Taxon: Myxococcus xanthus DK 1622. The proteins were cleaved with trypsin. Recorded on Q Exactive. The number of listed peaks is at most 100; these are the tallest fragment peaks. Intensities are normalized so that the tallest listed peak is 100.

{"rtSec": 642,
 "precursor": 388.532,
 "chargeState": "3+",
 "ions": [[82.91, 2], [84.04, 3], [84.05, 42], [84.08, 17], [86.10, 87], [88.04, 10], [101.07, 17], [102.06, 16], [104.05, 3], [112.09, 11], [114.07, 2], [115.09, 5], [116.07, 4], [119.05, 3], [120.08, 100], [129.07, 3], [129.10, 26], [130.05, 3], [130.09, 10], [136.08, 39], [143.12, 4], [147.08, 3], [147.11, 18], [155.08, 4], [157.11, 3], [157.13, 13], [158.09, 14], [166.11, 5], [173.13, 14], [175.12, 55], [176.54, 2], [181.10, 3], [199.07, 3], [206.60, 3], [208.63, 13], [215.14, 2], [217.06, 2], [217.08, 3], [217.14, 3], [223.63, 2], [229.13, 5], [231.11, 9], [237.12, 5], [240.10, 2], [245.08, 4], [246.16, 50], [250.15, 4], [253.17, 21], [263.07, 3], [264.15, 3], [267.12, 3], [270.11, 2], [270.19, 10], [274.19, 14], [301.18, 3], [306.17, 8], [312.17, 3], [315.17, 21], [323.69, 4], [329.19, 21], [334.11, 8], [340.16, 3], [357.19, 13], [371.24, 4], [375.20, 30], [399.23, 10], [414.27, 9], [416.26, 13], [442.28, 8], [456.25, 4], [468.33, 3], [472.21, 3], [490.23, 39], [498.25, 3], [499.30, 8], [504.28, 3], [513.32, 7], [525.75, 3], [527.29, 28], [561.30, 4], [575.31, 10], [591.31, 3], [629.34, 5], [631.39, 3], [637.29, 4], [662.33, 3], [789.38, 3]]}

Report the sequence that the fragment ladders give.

The 3+ precursor at m/z 388.532 corresponds to a neutral mass of 1162.574 Da.

y series (read from the C-terminus; start 19.018, water plus a proton):
y1 175.12: +156.10 = R
y2 246.16: +71.04 = A
y3 375.20: +129.04 = E
y4 490.23: +115.03 = D
y5 637.29: +147.06 = F
From the last y ion up to MH+: 526.29 = a gap of unknown composition

Here is the b series, read from the N-terminus and starting from a proton (1.007):
b2 270.19: +269.18 = a mass that would fit L/I + R
b3 399.23: +129.04 = E
b4 527.29: +128.06 = Q
b6 789.38: +262.09 = a mass that would fit D + F, or M + M
Subtract the last b ion from the whole peptide (MH+, less water): 356.19 = a gap of unknown composition

Together the steps give {269.18}EQFDEAR, with each open stretch written as its mass.

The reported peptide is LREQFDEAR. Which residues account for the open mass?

LR accounts for the 269.18 gap (calc. 269.185).
Whole peptide: calculated 1162.573 Da, measured 1162.574.

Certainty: 99%
Annotation: y1 (175.12) | y2 (246.16) | y3 (375.20) | y4 (490.23) | y5 (637.29) | y8²⁺ (525.75) | b2 (270.19) | b3 (399.23) | b4 (527.29) | b4²⁺ (264.15) | b6 (789.38) | y1-H2O (157.11) | y1-NH3 (158.09) | y2-NH3 (229.13) | y3-H2O (357.19) | y4-H2O (472.21) | b2-NH3 (253.17) | a3 (371.24) | a4 (499.30) | internal-DE-CO (217.08) | internal-DE (245.08) | imm E-H2O (84.05) | imm L/I (86.10) | imm D (88.04) | imm Q (101.07) | imm E (102.06) | imm R-NH3 (112.09) | imm F (120.08)